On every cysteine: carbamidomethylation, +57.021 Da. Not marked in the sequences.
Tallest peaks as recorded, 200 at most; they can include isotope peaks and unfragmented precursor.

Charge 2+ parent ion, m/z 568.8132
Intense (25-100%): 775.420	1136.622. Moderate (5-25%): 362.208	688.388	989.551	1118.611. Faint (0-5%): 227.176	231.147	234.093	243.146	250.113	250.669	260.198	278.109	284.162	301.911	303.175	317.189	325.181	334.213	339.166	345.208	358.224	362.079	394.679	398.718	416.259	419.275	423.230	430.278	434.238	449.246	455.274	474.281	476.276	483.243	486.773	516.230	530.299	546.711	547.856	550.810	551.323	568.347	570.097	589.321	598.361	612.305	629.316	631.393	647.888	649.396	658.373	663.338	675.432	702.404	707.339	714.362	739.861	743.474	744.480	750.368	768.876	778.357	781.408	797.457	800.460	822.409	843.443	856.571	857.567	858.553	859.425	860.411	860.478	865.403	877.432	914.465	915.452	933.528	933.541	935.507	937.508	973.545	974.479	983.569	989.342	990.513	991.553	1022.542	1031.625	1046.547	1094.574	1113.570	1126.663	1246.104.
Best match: FK(+86.04)SVDDVIK [0.90]
Modifications: hydroxyisobutyrylation on K2 | Precursor mass error: -0.6 ppm | Matched intensity: 80% | Cleavages seen: 8 of 8 | Source protein: Aldehyde dehydrogenase 1A1 (Aldh1a1, P24549) | Organism: Mus musculus | Precursor neutral mass: 1135.612 Da | Residues the ladder does not order: none
Interpreted peaks:
ion	m/z
y2	260.198
y5	589.321
y6	688.388
y7	775.420
y8	989.551
b2	362.208
b5	663.338
b6	778.357
b7	877.432
b8	990.513
b4-H2O	530.299
b7-H2O	859.425
b7-NH3	860.411
a2	334.213
a6	750.368
prec	1136.622

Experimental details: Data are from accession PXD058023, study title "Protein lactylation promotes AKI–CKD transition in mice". The specimen is from Mus musculus. Sample conditions: material: kidney. The protease used was trypsin. The experiment used timsTOF Pro as its mass spectrometer. Fragment peaks have been charge-reduced to 1+ wherever their charge could be determined.